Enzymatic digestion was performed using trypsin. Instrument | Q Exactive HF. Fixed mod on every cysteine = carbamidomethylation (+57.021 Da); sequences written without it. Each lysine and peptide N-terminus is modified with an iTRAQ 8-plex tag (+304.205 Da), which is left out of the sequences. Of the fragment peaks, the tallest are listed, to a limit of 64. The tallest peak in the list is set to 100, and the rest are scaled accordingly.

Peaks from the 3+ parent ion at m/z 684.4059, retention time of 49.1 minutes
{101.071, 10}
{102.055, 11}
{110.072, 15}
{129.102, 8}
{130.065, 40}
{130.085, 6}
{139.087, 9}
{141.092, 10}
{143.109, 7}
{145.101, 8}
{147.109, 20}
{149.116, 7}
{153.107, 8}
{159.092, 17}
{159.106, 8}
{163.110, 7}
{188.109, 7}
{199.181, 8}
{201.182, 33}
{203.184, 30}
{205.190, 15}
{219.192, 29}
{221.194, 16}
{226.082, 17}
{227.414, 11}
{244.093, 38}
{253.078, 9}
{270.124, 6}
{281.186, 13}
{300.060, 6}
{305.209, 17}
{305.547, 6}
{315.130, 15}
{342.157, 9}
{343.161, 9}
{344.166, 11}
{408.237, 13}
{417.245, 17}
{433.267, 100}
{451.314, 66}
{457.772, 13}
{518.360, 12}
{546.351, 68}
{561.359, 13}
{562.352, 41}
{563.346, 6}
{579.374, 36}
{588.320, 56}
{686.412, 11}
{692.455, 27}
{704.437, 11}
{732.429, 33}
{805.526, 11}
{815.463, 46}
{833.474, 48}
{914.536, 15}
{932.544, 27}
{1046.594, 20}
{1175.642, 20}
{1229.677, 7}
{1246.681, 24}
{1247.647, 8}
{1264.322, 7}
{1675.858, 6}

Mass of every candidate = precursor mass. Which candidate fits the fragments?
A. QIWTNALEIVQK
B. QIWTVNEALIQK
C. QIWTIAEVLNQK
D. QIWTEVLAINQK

Choice B (QIWTVNEALIQK). Matching b and y ions: 6 for A, 11 for B, 6 for C and 6 for D.

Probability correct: 99%
Peak annotations: 101.071 is immonium Q, 102.055 is immonium E, 159.092 is immonium W, 226.082 is NE-H2O internal, 244.093 is NE internal, 305.209 is cleaved tag, 315.130 is NEA internal, 343.161 is VNE internal, 433.267 is b1, 451.314 is y1, 518.360 is a2, 546.351 is b2, 561.359 is y2-H2O, 562.352 is y2-NH3, 579.374 is y2, 692.455 is y3, 704.437 is a3, 732.429 is b3, 815.463 is b4-H2O, 833.474 is b4, 914.536 is b5-H2O, 932.544 is b5, 1046.594 is b6, 1175.642 is b7, 1246.681 is b8